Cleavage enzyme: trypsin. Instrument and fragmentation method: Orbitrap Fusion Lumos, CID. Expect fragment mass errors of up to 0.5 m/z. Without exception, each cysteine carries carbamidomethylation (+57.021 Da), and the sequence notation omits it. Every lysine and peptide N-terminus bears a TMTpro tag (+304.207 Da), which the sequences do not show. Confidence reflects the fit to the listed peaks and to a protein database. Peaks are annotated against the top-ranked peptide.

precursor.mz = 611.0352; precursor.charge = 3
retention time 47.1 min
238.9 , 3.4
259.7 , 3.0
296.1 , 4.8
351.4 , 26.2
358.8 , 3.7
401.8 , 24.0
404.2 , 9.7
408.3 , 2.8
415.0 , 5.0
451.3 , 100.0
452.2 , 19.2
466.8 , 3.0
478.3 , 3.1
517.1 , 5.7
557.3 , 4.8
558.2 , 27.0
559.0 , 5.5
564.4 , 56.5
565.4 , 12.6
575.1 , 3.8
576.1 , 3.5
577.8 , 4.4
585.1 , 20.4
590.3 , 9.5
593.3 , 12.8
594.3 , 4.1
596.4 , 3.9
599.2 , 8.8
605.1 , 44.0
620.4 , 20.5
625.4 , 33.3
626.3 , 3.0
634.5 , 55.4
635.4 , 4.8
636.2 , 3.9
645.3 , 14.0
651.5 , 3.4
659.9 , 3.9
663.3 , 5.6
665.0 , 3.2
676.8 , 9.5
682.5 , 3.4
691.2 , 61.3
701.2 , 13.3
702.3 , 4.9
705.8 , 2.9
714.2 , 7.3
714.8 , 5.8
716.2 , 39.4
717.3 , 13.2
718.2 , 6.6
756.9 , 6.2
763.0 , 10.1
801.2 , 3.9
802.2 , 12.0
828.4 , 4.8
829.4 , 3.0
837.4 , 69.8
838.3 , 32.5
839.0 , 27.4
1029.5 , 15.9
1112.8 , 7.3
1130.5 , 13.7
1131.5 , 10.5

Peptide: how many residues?
Its length is 11 residues.

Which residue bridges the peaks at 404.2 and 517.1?
The gap amounts to 112.9; the matching residue is leucine or isoleucine (L/I) at residue mass 113.1.

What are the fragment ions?
451.3 [y1 +K]; 564.4 [y2 +I]; 701.2 [y3 +H]; 351.4 [y3 2+]; 802.2 [y4 +T]; 401.8 [y4 2+]; 558.2 [y7 2+ +PSE]; 404.2 [b1 +V]; 517.1 [b2 +I]; 645.3 [b3 +Q]; 716.2 [b4 +A]; 1029.5 [b7 +PSE]; 1130.5 [b8 +T]; 634.5 [b9 2+ +H]; 691.2 [b10 2+ +I]; 625.4 [b9-H2O 2+]; 605.1 [prec-H2O 3+]; 452.2 [y1 isotope]; 565.4 [y2 isotope]; 702.3 [y3 isotope]; 717.3 [b4 isotope]; 1131.5 [b8 isotope]

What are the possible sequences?
VIQAPSETHIK
Match probability: 99%

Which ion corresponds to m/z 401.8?
Peak at m/z 401.8, assigned y4 2+: the last 4 residues (THIK), charge 2+.

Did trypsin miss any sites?
There are none.